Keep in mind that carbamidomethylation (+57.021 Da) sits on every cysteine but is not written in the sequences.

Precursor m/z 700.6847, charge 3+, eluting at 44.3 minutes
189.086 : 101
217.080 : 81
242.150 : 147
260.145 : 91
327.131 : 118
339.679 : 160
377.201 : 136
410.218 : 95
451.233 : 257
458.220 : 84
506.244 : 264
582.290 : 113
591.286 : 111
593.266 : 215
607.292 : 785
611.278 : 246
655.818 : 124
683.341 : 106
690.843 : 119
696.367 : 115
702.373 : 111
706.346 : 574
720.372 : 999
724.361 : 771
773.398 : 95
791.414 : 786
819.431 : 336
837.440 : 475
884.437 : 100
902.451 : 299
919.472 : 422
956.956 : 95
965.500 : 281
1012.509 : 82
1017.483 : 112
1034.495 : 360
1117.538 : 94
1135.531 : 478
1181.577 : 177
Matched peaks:
| m/z | ion |
|---|---|
| 189.09 | a2 |
| 217.08 | b2 |
| 242.15 | int LQ |
| 377.20 | y3 |
| 410.22 | b8-H2O^2 |
| 451.23 | y8-H2O^2 |
| 458.22 | int LQTD |
| 506.24 | y4 |
| 582.29 | b11-H2O^2 |
| 591.29 | b11^2 |
| 593.27 | b6-H2O |
| 607.29 | y5 |
| 611.28 | b6 |
| 690.84 | b13^2 |
| 696.37 | a7 |
| 702.37 | y6-H2O |
| 706.35 | b7-H2O |
| 720.37 | y6 |
| 724.36 | b7 |
| 773.40 | y7-H2O |
| 791.41 | y7 |
| 819.43 | b8-H2O |
| 837.44 | b8 |
| 884.44 | y16-NH3^2 |
| 902.45 | y8-NH3 |
| 919.47 | y8 |
| 965.50 | b9 |
| 1017.48 | y9-NH3 |
| 1034.50 | y9 |
| 1117.54 | y10-H2O |
| 1135.53 | y10 |
| 1181.58 | b11 |
Top hit: ESVSHAILQTDQALTETEK
Estimated confidence: 0.99
Mods: none | Formula: C88H146N24O35 | Mass error: -2.8 ppm | Intensity explained: 92% | Organism: Homo sapiens

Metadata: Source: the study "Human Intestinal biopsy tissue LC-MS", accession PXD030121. This one is from Homo sapiens. The peptides come from proteins digested with trypsin. Run on Orbitrap Exploris 480, fragmented with HCD.